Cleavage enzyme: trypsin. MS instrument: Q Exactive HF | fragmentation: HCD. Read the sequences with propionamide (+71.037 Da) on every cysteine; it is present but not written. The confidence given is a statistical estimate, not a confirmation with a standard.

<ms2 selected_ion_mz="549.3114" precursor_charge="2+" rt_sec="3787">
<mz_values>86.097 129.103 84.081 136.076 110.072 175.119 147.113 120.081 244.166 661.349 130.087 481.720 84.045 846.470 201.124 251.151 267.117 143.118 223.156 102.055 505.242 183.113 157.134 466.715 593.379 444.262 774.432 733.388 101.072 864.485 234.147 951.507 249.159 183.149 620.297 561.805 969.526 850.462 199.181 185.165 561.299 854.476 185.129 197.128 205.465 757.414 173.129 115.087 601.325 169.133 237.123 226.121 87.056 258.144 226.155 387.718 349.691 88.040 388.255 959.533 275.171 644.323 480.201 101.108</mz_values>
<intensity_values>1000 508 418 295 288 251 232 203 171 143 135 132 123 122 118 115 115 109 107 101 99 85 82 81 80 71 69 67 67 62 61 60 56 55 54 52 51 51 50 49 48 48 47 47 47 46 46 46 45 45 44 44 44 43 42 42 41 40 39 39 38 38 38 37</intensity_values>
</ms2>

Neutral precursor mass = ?
Mass (neutral) 1096.608 Da, computed as (m/z − 1.00728) × 2.

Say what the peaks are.
147.11 y1 +K | 234.15 y2 +S | 505.24 y4 +PC | 661.35 y5 +R | 774.43 y6 +I | 387.72 y6++ | 444.26 y7++ +L | 593.38 b5 | 864.49 b7 +PC | 951.51 b8 +S | 129.10 y1-H2O | 130.09 y1-NH3 | 644.32 y5-NH3 | 757.41 y6-NH3 | 846.47 b7-H2O | 84.05 a1 | 183.11 a2 | 84.08 K-NH3 immonium | 86.10 L/I immonium | 101.07 Q immonium | 101.11 K immonium

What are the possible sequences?
[-17.0265]-QVLIRPCSK [0.99]

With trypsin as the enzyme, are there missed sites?
None.